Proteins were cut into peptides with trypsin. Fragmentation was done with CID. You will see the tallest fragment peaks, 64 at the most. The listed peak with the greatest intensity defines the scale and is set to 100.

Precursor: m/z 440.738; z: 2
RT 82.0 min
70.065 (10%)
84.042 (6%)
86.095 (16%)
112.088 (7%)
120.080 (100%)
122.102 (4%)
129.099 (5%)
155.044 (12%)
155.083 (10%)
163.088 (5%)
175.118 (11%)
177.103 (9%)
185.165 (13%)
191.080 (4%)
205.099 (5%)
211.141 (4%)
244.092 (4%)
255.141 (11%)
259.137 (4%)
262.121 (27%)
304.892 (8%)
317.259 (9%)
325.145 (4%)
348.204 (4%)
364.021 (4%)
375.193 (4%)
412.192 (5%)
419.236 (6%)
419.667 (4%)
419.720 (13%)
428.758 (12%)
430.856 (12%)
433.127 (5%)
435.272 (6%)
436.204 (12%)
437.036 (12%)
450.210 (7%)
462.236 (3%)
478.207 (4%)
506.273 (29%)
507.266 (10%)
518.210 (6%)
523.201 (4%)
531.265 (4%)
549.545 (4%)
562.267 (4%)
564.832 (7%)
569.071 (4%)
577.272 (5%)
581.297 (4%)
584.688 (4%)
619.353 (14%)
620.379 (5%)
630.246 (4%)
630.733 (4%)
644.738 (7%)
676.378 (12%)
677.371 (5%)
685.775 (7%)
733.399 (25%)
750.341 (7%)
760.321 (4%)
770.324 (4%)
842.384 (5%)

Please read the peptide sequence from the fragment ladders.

The precursor ion at m/z 440.738 carries charge 2+, so its neutral mass is 879.461 Da.

From the C-terminus, the y series, with water plus one proton (19.018) as its origin:
y1 175.118: +156.100 = R
y3 419.236: +244.118 = a gap that could be F + P, or L/I + M
y4 506.273: +87.037 = S
y5 619.353: +113.080 = L/I
y6 676.378: +57.025 = G
y7 733.399: +57.021 = G
The gap from the last y ion to the whole peptide (MH+) is 147.07, which corresponds to F

The b ions, taken from the N-terminus, build up from a proton (1.007):
b2 205.099: +204.092 = a gap that could be F + G
b3 262.121: +57.022 = G
b5 462.236: +200.115 = a gap that could be L/I + S, or T + V
Gap between the last b ion and the whole peptide (MH+, less water): 400.22 = a stretch that the mass alone does not identify

These steps get as far as FGGLS{244.118}R, leaving the gaps open. I and L are not distinguished.

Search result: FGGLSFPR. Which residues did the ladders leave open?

244.118: FP, 244.121 by calculation
Its calculated mass is 879.460 Da, and the precursor gives 879.461.

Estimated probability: 0.99
Identified fragments: 120.080 -> F immonium, 506.273 -> y4, 262.121 -> b3, 733.399 -> y7, 86.095 -> L/I immonium, 619.353 -> y5, 676.378 -> y6, 255.141 -> y2-17, 175.118 -> y1, 70.065 -> P immonium, 177.103 -> a2, 112.088 -> R-17 immonium, 419.236 -> y3, 205.099 -> b2, 462.236 -> b5